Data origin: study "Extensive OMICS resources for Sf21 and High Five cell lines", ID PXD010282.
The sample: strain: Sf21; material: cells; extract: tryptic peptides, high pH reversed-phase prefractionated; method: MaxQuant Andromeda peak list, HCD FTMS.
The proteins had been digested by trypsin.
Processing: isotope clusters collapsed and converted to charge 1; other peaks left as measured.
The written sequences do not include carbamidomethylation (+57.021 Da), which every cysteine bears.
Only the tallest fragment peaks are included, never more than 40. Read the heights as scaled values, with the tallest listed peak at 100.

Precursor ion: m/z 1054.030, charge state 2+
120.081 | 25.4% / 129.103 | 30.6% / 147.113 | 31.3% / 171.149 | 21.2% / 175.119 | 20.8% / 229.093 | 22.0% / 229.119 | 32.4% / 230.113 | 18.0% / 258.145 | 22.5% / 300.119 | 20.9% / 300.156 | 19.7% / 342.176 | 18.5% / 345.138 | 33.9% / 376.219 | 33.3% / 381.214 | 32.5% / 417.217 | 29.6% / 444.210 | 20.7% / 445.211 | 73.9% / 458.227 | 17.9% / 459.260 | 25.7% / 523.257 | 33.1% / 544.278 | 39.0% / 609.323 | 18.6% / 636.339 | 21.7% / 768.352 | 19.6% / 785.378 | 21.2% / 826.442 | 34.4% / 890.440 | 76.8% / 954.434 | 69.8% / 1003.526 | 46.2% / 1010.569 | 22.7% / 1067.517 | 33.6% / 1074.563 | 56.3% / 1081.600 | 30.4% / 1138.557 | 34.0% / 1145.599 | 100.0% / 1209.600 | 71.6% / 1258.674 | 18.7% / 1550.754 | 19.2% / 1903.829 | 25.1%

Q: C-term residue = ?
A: K, that is, lysine.

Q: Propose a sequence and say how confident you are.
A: LDATGVNNIAALGNM(ox)IM(ox)TQK
Confidence in the match: very strong, 99%

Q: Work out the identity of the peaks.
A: 129.10: y1-H2O; 147.11: y1; 229.12: b2; 230.11: internal ATG; 258.15: y2-NH3; 300.16: b3; 342.18: internal NNI; 345.14: internal DATG; 376.22: y3; 458.23: b5; 459.26: y4-CH4SO; 523.26: y4; 636.34: y5; 768.35: b8-NH3; 785.38: b8; 890.44: y8-CH4SO; 954.43: y8; 1003.53: y9-CH4SO; 1067.52: y9; 1074.56: y10-CH4SO; 1138.56: y10; 1145.60: y11-CH4SO; 1209.60: y11; 1258.67: y12-CH4SO; 1550.75: y14